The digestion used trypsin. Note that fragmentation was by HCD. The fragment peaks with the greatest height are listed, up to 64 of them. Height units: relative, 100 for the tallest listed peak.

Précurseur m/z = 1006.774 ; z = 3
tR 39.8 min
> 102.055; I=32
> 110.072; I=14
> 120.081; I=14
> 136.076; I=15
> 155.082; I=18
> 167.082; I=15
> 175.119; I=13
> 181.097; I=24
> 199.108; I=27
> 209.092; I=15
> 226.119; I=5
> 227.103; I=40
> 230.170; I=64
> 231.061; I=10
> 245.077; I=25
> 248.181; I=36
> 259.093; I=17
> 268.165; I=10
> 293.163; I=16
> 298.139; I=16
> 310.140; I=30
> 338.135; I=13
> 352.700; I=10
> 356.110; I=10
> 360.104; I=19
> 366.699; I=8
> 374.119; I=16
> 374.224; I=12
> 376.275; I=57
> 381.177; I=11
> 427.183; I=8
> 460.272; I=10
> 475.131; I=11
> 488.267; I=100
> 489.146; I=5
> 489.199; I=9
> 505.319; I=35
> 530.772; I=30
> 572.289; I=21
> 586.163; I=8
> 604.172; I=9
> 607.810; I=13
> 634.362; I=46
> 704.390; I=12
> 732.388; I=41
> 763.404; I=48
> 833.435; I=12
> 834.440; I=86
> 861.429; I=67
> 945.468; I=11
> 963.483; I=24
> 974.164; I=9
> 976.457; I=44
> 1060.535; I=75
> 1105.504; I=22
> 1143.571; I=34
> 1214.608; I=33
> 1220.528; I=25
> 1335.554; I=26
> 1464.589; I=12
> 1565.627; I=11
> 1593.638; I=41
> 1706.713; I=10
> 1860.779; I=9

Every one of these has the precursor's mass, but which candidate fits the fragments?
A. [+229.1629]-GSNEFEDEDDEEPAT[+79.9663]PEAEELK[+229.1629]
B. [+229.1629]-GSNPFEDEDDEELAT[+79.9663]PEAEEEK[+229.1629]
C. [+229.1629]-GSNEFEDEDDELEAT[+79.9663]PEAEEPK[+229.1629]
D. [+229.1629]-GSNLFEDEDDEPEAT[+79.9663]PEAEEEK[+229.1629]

B, that is, [+229.1629]-GSNPFEDEDDEELAT[+79.9663]PEAEEEK[+229.1629].

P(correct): 99%
Interpreted peaks:
| m/z | ion |
|---|---|
| 102.055 | Imm-E |
| 120.081 | Imm-F |
| 199.108 | PE-CO internal |
| 209.092 | PE-H2O internal |
| 227.103 | PE internal |
| 230.170 | whole tag |
| 231.061 | DD internal |
| 245.077 | ED internal |
| 259.093 | EE internal |
| 298.139 | PEA internal |
| 356.110 | EDE-H2O internal |
| 360.104 | DED internal |
| 374.119 | EDE internal |
| 374.224 | b2 |
| 376.275 | y1 |
| 427.183 | PEAE internal |
| 460.272 | a3 |
| 475.131 | DEDD internal |
| 488.267 | b3 |
| 489.146 | EDED internal |
| 489.199 | PFED internal |
| 505.319 | y2 |
| 530.772 | y7(2+) |
| 572.289 | y8-H3PO4(2+) |
| 607.810 | y9-H3PO4(2+) |
| 634.362 | y3 |
| 704.390 | a5 |
| 732.388 | b5 |
| 763.404 | y4 |
| 833.435 | a6 |
| 834.440 | y5 |
| 861.429 | b6 |
| 945.468 | y6-H2O |
| 963.483 | y6 |
| 976.457 | b7 |
| 1060.535 | y7 |
| 1105.504 | b8 |
| 1143.571 | y8-H3PO4 |
| 1214.608 | y9-H3PO4 |
| 1220.528 | b9 |
| 1335.554 | b10 |
| 1464.589 | b11 |
| 1593.638 | b12 |
| 1706.713 | b13 |